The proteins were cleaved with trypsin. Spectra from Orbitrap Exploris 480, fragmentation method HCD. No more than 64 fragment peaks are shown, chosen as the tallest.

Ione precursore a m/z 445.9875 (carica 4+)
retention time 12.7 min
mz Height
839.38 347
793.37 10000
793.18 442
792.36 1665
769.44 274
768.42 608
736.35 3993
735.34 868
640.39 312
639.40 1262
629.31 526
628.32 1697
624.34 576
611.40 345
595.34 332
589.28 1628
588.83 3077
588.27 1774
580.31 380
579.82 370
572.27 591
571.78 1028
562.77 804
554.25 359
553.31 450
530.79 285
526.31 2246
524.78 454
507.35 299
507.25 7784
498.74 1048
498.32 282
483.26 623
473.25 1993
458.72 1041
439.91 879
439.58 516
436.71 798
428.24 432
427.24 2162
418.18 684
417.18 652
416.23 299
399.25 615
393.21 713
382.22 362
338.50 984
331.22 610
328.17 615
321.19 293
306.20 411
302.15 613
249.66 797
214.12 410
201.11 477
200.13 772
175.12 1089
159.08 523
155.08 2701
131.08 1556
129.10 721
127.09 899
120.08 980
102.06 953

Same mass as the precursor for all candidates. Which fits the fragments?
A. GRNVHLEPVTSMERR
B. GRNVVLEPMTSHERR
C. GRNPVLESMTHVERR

B fits best. Series b and y, matched ions: 5 for A, 13 for B and 4 for C.

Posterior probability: 99%
Assignments: 175.12 = y1, 331.22 = y2, 393.21 = y6++, 458.72 = y7++, 507.25 = y8++, 338.50 = y8+++, 571.78 = y9++, 628.32 = y10++, 328.17 = b3, 427.24 = b4, 214.12 = b4++, 526.31 = b5, 639.40 = b6, 498.74 = y8-NH3++, 562.77 = y9-H2O++, 399.25 = a4, 498.32 = a5, 611.40 = a6, 102.06 = Imm-E